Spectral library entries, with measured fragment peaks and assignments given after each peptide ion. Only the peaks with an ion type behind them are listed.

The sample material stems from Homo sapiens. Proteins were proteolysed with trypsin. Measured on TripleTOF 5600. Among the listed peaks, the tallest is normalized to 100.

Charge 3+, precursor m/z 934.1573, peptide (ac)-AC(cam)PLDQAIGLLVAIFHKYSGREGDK
BEGIN PEAKS
120.083 (40) <imm(F)>
133.045 (69) <imm(C(cam))>
274.089 (63) <b2>
284.203 (37) <IGL internal>
326.178 (100) <PLD internal>
454.235 (56) <PLDQ internal>
525.262 (27) <PLDQA internal>
748.340 (20) <y7>
860.449 (28) <y15^2>
911.424 (33) <b8>
945.510 (44) <b17^2>
946.026 (22) <b17^2 M+1>
1002.055 (31) <y18^2>
1037.583 (22) <y19^2>
1039.533 (39) <y9>
1159.138 (26) <y21^2>
1176.586 (54) <y10>
1176.628 (19) <b11-H2O>
1264.192 (37) <y23^2>
1264.714 (52) <y23^2 M+1>
1323.661 (54) <y11>
1436.732 (26) <y12>
END PEAKS
Certainty: firm